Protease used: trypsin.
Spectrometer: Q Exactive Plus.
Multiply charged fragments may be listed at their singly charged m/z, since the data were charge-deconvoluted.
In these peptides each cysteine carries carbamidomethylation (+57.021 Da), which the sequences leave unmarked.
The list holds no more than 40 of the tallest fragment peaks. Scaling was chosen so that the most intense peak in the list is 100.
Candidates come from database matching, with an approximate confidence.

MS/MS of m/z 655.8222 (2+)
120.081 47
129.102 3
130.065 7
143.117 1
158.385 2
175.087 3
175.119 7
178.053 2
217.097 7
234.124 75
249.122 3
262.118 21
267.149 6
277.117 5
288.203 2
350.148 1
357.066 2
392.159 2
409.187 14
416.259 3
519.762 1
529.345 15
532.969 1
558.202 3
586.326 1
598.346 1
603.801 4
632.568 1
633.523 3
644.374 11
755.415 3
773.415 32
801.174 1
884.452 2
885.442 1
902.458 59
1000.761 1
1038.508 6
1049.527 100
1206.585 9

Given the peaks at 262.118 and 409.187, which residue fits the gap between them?
The difference is 147.069, which corresponds to phenylalanine (F), residue mass 147.068.

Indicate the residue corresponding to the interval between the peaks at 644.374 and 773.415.
The gap is 129.041, which matches glutamate (E), residue mass 129.043.

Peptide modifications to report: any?
No modifications to list.

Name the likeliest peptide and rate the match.
1) NFFEEDLQIR (very strong, 99%)

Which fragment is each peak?
1049.53 (y8), 234.12 (a2), 902.46 (y7), 120.08 (immonium F), 773.42 (y6), 262.12 (b2), 529.35 (y4), 409.19 (b3), 644.37 (y5), 175.12 (y1), 277.12 (FE internal), 249.12 (FE-CO internal), 416.26 (y3), 288.20 (y2), 884.45 (y7-H2O), 392.16 (b3-NH3)

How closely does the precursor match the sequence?
Taking 655.8224 as the calculated m/z, the error equals -0.3 ppm.

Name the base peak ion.
The peak at m/z 1049.527 comes from y8, that is, the last 8 residues (FEEDLQIR), charge 1+.

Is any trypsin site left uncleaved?
None present.